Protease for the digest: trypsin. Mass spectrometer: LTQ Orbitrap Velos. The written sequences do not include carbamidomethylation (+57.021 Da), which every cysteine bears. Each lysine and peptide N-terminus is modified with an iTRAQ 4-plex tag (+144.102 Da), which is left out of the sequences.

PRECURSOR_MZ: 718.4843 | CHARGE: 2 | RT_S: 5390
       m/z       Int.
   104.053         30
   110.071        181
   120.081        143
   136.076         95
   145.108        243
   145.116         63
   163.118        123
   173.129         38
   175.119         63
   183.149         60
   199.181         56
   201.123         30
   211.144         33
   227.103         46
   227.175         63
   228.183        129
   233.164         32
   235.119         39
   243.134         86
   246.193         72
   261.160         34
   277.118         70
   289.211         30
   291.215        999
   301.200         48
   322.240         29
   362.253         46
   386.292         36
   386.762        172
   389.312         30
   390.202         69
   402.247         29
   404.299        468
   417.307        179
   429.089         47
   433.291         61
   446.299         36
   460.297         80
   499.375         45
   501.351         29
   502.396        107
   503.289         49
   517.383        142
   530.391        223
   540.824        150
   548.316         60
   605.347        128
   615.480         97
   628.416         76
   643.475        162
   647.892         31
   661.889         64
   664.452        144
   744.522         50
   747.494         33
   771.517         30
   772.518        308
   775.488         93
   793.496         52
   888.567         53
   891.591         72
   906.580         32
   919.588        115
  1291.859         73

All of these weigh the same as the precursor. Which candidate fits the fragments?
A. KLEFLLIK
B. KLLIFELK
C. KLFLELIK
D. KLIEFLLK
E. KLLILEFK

Answer: D

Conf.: very high, 99%
Peaks accounted for: 120.081 (Imm-F), 199.181 (LI-CO internal), 227.175 (LI internal), 233.164 (FL-CO internal), 243.134 (IE internal), 261.160 (FL internal), 277.118 (EF internal), 291.215 (y1), 386.292 (y2-H2O), 386.762 (b4++), 389.312 (a1), 390.202 (IEF internal), 404.299 (y2), 417.307 (b1), 460.297 (b5++), 499.375 (y3-H2O), 502.396 (a2), 503.289 (LIEF internal), 517.383 (y3), 530.391 (b2), 615.480 (a3), 643.475 (b3), 664.452 (y4), 744.522 (a4), 772.518 (b4), 775.488 (y5-H2O), 793.496 (y5), 888.567 (y6-H2O), 891.591 (a5), 906.580 (y6), 919.588 (b5)